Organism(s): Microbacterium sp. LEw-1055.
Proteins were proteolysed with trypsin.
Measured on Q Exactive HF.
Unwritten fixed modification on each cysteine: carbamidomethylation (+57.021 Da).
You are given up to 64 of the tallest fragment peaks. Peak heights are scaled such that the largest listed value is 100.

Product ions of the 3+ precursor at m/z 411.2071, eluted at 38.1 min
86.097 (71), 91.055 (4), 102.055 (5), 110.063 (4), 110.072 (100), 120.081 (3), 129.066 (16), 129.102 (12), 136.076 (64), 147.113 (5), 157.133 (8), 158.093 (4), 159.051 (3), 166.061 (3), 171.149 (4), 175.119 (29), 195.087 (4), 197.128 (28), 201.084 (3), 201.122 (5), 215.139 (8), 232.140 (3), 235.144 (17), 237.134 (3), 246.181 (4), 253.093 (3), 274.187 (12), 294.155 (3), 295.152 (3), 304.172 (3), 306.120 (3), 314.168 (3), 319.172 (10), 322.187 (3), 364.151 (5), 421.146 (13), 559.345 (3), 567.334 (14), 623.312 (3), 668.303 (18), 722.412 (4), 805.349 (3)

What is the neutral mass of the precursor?
1230.599 Da. Working: subtract the proton mass 1.00728 from the m/z, then multiply by 3.

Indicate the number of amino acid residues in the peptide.
A total of 11 residues.

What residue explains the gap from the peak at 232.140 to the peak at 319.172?
The difference is 87.032, which corresponds to serine (S), residue mass 87.032.

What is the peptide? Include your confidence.
EIALHGYESGR
Confidence: 99%

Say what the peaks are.
| m/z | ion |
|---|---|
| 175.119 | y1 |
| 232.140 | y2 |
| 319.172 | y3 |
| 668.303 | y6 |
| 805.349 | y7 |
| 314.168 | b3 |
| 158.093 | y1-NH3 |
| 102.055 | a1 |
| 215.139 | a2 |
| 195.087 | internal HG |
| 322.187 | internal ALH |
| 86.097 | Imm-L/I |
| 110.072 | Imm-H |
| 136.076 | Imm-Y |